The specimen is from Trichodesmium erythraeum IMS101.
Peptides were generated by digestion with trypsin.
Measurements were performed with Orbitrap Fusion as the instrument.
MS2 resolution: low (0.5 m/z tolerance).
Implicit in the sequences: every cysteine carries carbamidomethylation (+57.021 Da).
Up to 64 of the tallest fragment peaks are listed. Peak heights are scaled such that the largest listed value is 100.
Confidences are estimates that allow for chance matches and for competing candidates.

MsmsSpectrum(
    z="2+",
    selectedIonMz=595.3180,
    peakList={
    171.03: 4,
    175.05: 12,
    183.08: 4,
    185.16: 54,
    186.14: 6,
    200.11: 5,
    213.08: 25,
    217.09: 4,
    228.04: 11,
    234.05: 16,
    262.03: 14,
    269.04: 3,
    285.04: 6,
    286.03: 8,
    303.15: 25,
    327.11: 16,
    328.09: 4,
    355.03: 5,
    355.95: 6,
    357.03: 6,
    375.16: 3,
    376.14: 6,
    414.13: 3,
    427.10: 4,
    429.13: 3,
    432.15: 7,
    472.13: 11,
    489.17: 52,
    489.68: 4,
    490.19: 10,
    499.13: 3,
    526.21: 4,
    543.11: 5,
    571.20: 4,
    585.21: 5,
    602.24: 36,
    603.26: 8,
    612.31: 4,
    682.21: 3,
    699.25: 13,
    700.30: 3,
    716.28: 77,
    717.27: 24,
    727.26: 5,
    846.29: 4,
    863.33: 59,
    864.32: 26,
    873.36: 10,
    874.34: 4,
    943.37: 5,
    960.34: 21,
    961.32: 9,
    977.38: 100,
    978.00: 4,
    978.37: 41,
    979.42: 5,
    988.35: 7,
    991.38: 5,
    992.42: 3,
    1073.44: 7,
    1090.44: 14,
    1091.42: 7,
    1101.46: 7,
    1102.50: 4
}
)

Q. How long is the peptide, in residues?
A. Residues: 10.

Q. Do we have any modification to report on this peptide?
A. No, there is none to report.

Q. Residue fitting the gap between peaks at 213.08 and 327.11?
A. The gap amounts to 114.03; the matching residue is asparagine (N) at residue mass 114.04.

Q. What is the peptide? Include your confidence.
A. VLNFNLGEQR
Conf.: 99%

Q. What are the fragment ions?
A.
- y1, 175.05
- a2, 185.16
- b2, 213.08
- y2-H2O, 285.04
- y2-NH3, 286.03
- y2, 303.15
- b3, 327.11
- y3-H2O, 414.13
- y3, 432.15
- y4-NH3, 472.13
- y4, 489.17
- b5-NH3, 571.20
- y5-NH3, 585.21
- y5, 602.24
- y5 isotope, 603.26
- y6-NH3, 699.25
- y6-NH3 isotope, 700.30
- y6, 716.28
- y6 isotope, 717.27
- y7-NH3, 846.29
- y7, 863.33
- y7 isotope, 864.32
- y8-NH3, 960.34
- y8-NH3 isotope, 961.32
- y8, 977.38
- y9-NH3, 1073.44
- y9, 1090.44
- y9 isotope, 1091.42

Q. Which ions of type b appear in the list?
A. b2 and b3.

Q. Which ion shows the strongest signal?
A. m/z 977.38 is identified as y8, representing the last 8 residues (NFNLGEQR), charge 1+.